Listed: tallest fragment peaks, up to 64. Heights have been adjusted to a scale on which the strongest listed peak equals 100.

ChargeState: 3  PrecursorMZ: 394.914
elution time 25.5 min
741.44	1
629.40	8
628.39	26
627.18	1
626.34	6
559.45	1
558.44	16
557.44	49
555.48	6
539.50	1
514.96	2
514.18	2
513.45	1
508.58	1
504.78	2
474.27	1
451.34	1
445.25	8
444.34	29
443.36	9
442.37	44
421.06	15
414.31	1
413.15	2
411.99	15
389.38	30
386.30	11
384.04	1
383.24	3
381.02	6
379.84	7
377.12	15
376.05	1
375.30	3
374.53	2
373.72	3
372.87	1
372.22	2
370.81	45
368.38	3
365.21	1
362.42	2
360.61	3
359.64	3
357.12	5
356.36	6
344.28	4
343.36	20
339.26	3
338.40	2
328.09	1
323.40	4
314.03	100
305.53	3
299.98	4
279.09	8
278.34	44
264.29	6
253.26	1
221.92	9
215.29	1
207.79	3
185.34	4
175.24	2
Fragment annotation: 175.24 (y1), 343.36 (y3), 444.34 (y4), 557.44 (y5), 628.39 (y6), 442.37 (b1), 221.92 (b1^2), 555.48 (b2), 278.34 (b2^2), 626.34 (b3), 314.03 (b3^2), 421.06 (b5^2), 411.99 (b5-H2O^2), 389.38 (prec-H2O^3), 443.36 (b1 iso1), 445.25 (y4 iso1), 558.44 (y5 iso1), 627.18 (b3 iso1), 629.40 (y6 iso1)
Proposed sequence: (tmtpro)-HLAITPAR (99%)
Modified residues: a TMTpro tag on the N-terminus
Calculated monoisotopic mass: 1181.7205 Da
Share of listed intensity explained: 70%
From protein: Probable E3 ubiquitin-protein ligase HECTD4 (HECTD4, Q9Y4D8)
Organism: Homo sapiens
Order not fixed by the main ion series: P6-A7

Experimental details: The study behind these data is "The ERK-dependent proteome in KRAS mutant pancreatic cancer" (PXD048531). The sample originates from Homo sapiens. Urea lysis, reduction/alkylation, LysC/trypsin digestion, TMTpro 16-plex labelling, high-pH RP fractionation (24 proteome fractions; Fe-NTA then TiO2 phosphoenrichment), nanoLC C18 120 min on Orbitrap Fusion Lumos, SPS-MS3 for proteome, HCD MS2 for phosphoproteome. Conditions of this sample: material: cultured cells; health: pancreatic ductal adenocarcinoma (KRAS mutant); extract: total peptides (global proteome); multiplexed conditions: SCH772984 1 uM vs vehicle (DMSO), 1 h and 24 h; fraction: 8. Protease: trypsin. Fragment spectra were generated by CID and measured on Orbitrap Fusion Lumos. Fragment m/z values are accurate only to about 0.5.